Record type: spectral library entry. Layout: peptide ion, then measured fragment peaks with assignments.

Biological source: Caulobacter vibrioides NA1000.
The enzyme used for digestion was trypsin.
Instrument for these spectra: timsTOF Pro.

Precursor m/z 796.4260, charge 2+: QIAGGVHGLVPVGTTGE
295.172 [4][b3-H2O+] 306.128 [10][y3+] 313.188 [5][b3+] 337.186 [4] 355.196 [3][int PVGT] 407.174 [3][y4+] 407.184 [2] 428.177 [5] 438.234 [2] 439.234 [3]
446.188 [5][y5-H2O+] 456.242 [5][int PVGTT] 464.197 [18][y5+] 552.781 [3] 563.269 [5][y6+] 594.324 [3] 620.353 [2] 624.300 [3] 625.856 [4] 626.352 [4]
630.289 [6] 642.307 [12][y7-H2O+] 660.319 [100][y7+] 663.347 [8][b7+] 663.372 [3] 676.366 [10] 691.395 [3] 705.373 [3] 720.366 [3] 759.388 [7][y8+]
778.900 [3] 816.432 [8][b9-NH3+] 833.461 [13][b9+] 835.446 [7] 888.499 [3] 906.485 [7] 914.507 [36][b10-H2O+] 915.549 [3] 932.528 [59][b10+] 932.536 [3]
1011.558 [3][b11-H2O+] 1111.622 [7][b12-NH3+] 1127.650 [3] 1128.625 [3] 1128.651 [14][b12+] 1175.591 [5] 1185.680 [6][b13+] 1240.696 [7] 1242.685 [5] 1268.714 [14][b14-H2O+]
1286.726 [14][b14+] 1288.672 [6] 1289.700 [5] 1369.756 [14][b15-H2O+] 1387.763 [7][b15+] 1402.707 [3] 1409.755 [8] 1426.785 [7][b16-H2O+] 1529.817 [3] 1537.807 [5]
1555.827 [8] 1556.811 [6] 1573.834 [24] 1591.844 [24][prec+]
Match confidence: firm, 99%

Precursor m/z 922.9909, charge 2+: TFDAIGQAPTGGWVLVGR
221.084 [6] 232.134 [13] 233.143 [8] 242.146 [10] 280.123 [8] 331.209 [8][y3+] 334.135 [7] 355.193 [7] 362.186 [10] 365.167 [8]
366.151 [8] 407.153 [9] 435.182 [22][b4+] 475.279 [8] 520.280 [14] 521.273 [8] 543.359 [11][y5+] 548.271 [7][b5+] 549.269 [12] 550.253 [8]
577.299 [7][a6+] 601.292 [6] 605.298 [7][b6+] 607.314 [6] 628.296 [9] 639.298 [6] 663.302 [6] 706.356 [7] 706.886 [9] 715.344 [8][b7-H2O+]
715.611 [5] 733.346 [7][b7+] 734.392 [9] 741.378 [9] 741.412 [5][y15++] 744.403 [6] 786.376 [28][b8-H2O+] 789.978 [6] 798.926 [7][y16++] 799.468 [7]
804.390 [33][b8+] 816.441 [7] 824.701 [8] 836.425 [5] 842.936 [7] 843.486 [10][y8+] 876.470 [9] 887.470 [5] 905.477 [9] 915.506 [9]
925.426 [9] 925.981 [16] 948.527 [6] 1035.558 [9] 1041.588 [28][y10+] 1042.578 [22] 1042.666 [17] 1113.628 [15] 1200.526 [6] 1284.593 [6][b13-H2O+]
1297.695 [26][y13+] 1302.613 [5][b13+] 1844.988 [100] 1847.984 [24]
Match confidence: firm, 99%